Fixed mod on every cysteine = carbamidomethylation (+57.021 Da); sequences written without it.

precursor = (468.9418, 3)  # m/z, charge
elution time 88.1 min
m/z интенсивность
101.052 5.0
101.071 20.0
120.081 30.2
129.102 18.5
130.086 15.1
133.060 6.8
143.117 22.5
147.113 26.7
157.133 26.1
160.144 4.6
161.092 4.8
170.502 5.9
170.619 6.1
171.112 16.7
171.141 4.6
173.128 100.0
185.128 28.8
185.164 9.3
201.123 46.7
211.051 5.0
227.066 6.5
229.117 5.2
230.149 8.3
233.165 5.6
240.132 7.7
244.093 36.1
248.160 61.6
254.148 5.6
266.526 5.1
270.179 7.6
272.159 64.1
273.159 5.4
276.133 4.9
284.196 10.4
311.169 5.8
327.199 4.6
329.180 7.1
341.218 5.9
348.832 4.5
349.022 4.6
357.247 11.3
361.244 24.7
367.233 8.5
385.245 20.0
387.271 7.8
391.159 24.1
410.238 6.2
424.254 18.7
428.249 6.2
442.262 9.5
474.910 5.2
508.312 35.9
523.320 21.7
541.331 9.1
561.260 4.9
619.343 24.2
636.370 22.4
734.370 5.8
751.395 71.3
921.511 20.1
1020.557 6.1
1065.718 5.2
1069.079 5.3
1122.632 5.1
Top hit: TVALVGLDQFITK [0.99]
Chemical formula: C65H109N15O19; Theoretical neutral mass: 1403.8024 Da; Precursor mass error: +0.8 ppm; Backbone bonds with an ion: 11 of 12; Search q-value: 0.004; Species: Marchantia polymorpha; Measured neutral mass: 1403.804 Da; Cleavage: one end was not made by the enzyme; Residues whose order the peaks leave open: T1-V2
Ion assignments: {"173.128": "a2", "751.395": "y6", "272.159": "b3", "248.160": "y2", "201.123": "b2", "244.093": "internal-DQ", "508.312": "y4", "120.081": "imm F", "185.128": "internal-AL", "147.113": "y1", "157.133": "internal-AL-28", "361.244": "y3", "619.343": "y5-17", "391.159": "internal-DQF", "143.117": "internal-VA-28", "636.370": "y5", "523.320": "b6-18", "921.511": "y8", "385.245": "b4", "101.071": "imm Q", "129.102": "y1-18", "171.112": "internal-VA", "130.086": "y1-17", "357.247": "a4", "284.196": "internal-VAL", "541.331": "b6", "367.233": "b4-18", "230.149": "y2-18", "270.179": "internal-LVG", "1020.557": "y9", "341.218": "internal-ALVG", "734.370": "y6-17", "254.148": "b3-18", "229.117": "internal-LD", "276.133": "internal-QF"}

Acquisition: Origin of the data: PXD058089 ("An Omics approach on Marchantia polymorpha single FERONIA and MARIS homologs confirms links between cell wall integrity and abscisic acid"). The analysed material came from Marchantia polymorpha. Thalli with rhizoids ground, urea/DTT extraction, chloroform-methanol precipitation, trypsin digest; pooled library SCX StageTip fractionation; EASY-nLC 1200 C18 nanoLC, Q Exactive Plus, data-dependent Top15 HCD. The sample: run type: fraction series; material: thallus with rhizoids; pooled conditions: Tak-1, Tak-2, Mpfer-1, Mpmri-1; extract: strong cation exchange fractionation; fraction: SCX fraction 6. Enzymatic digestion was performed using trypsin. Instrument = Q Exactive Plus; fragmentation = HCD.